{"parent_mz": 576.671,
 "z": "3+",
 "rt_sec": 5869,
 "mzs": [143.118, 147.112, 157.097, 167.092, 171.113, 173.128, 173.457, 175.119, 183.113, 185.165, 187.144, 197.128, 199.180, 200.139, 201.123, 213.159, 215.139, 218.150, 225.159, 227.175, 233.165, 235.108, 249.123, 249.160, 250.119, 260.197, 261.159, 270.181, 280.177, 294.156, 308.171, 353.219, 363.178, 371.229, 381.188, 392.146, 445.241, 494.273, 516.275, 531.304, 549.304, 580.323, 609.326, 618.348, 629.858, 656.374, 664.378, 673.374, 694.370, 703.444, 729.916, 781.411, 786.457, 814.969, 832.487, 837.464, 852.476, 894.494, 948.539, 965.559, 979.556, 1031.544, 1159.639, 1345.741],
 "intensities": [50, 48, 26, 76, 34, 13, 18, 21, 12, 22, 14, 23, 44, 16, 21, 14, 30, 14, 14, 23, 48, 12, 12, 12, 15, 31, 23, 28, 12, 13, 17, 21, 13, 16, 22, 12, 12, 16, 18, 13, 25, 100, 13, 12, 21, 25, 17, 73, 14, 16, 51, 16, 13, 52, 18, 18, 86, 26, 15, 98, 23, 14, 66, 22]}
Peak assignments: 143.118 GL-CO internal; 147.112 y1; 157.097 b2; 171.113 GL internal; 199.180 LI-CO internal; 200.139 y2-H2O; 201.123 y2-NH3; 218.150 y2; 227.175 LI internal; 233.165 LF-CO internal; 235.108 FS internal; 261.159 LF internal; 270.181 b3; 280.177 H(+57.02)L-CO internal; 294.156 VH(+57.02) internal; 308.171 H(+57.02)L internal; 363.178 SVH(+57.02)-H2O internal; 371.229 GLIS internal; 381.188 SVH(+57.02) internal; 494.273 ISVH(+57.02) internal; 549.304 y5; 580.323 y9(2+); 629.858 y10(2+); 673.374 y11(2+); 729.916 y12(2+); 786.457 y13(2+); 814.969 y14(2+); 852.476 y7; 948.539 y8-NH3; 965.559 y8; 1159.639 y9; 1345.741 y11
Match: VGLISVH(+57.02)LFRPFSAK (prob. 0.90)
PTMs: carbamidomethylation on H7 | Formula: C82H130N22O19 | Matched intensity: 65% | Bonds covered: 11 of 14 | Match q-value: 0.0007 | Precursor neutral mass: 1726.991 Da | Residues whose order the peaks leave open: F9-R10, P11-S13

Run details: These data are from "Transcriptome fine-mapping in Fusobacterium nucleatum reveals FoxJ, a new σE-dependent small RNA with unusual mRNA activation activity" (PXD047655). The sample was obtained from Fusobacterium nucleatum subsp. nucleatum ATCC 23726. Experimental condition: strain: ATCC 23726; material: cells; genome: NZ_CP028109.1. Protease used: trypsin. Instrument = Orbitrap Fusion; fragmentation = HCD.